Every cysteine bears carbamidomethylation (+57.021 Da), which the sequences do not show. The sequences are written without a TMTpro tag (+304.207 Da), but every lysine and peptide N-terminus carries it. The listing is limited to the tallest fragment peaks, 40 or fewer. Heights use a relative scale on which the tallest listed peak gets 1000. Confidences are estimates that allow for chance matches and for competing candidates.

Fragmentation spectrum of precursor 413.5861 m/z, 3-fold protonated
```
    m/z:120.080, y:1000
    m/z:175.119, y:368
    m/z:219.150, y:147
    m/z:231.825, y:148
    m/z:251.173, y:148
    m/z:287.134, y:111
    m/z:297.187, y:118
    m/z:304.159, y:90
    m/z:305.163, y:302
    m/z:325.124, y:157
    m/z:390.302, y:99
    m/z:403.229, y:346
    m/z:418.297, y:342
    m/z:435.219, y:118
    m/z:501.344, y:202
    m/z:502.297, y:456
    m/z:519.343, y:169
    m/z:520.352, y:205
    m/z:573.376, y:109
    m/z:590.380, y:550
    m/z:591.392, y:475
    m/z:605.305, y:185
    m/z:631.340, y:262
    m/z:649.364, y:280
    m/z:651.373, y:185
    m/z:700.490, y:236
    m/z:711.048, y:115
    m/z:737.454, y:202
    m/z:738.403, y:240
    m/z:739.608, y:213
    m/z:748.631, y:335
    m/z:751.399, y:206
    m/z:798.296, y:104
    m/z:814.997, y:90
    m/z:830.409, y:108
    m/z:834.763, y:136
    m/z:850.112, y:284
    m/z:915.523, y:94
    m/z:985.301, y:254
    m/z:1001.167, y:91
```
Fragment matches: 175.119 -> y(1) +R | 304.159 -> y(2) +E | 403.229 -> y(3) +V | 502.297 -> y(4) +V | 649.364 -> y(5) +F | 418.297 -> b(1) +I | 519.343 -> b(2) +T | 590.380 -> b(3) +A | 737.454 -> b(4) +F | 287.134 -> y(2)-17 | 390.302 -> a(1) | 120.080 -> F immonium
Call: ITAFVVER (confidence 99%)
Chemical formula: C51[13C]7H96N12[15N]2O15; Error: +0.8 ppm; Explained intensity: 43%; Backbone bonds with an ion: 7 of 7; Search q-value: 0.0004; Protein match: Very long-chain specific acyl-CoA dehydrogenase, mitochondrial (ACADVL, P49748); Location: 279-286; Stretches of unproven order: none

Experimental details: The sample material stems from Homo sapiens. Conditions of this sample: run type: fraction series; material: spinal cord tissue; extract: high-pH reversed-phase peptide fraction; fraction: 05. The protease here was trypsin. Mass spectrometer Orbitrap Astral, fragmentation HCD.